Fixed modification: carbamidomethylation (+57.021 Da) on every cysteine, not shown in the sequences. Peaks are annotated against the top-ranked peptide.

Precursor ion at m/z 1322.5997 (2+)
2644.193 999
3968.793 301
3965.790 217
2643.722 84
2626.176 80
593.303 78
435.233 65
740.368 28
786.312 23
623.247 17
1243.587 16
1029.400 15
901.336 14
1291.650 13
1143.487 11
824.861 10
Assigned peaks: {"2644.19": "precursor", "593.30": "y5", "435.23": "y3", "740.37": "y6", "786.31": "b7", "623.25": "b6", "1029.40": "b10", "901.34": "b8"}
Peptide candidates:
1. DGM(ox)GVFYDAGLLFESNTAFGTPYR (fairly high, 90%)
Mods: oxidation on M3; Calculated monoisotopic mass: 2643.1952 Da; Matched intensity: 63%; Bond coverage: 7 of 23; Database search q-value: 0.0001; Measured neutral mass: 2643.185 Da

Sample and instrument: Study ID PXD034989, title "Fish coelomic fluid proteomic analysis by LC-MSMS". The sample was digested using trypsin. For these measurements the instrument was timsTOF Pro.